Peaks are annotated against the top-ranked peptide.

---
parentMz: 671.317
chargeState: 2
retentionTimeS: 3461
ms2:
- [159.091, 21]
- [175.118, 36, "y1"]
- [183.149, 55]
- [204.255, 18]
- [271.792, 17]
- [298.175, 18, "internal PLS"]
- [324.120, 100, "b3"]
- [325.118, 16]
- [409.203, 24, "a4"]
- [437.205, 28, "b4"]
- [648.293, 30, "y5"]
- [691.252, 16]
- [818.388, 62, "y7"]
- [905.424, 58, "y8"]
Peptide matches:
- (pyro)-QDPLSGLTDQER, 0.90
Mods: cyclisation to pyroglutamate on the N-terminus | Monoisotopic mass: 1340.6208 Da | Protein match: DNA-binding transcriptional activator DevR/DosR (devR, P9WMF9) | Measured neutral mass: 1340.619 Da | Stretches of unproven order: Q1-P3, G6-L7, T8-E11

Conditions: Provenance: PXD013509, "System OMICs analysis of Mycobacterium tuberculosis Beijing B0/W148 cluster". The sample comes from Mycobacterium tuberculosis. Sample details: material: cells; medium: Middlebrook 7H9 with OADC; extract: whole-cell lysate, in-gel trypsin digest. Digestion was done with trypsin. Spectra were acquired on Q Exactive.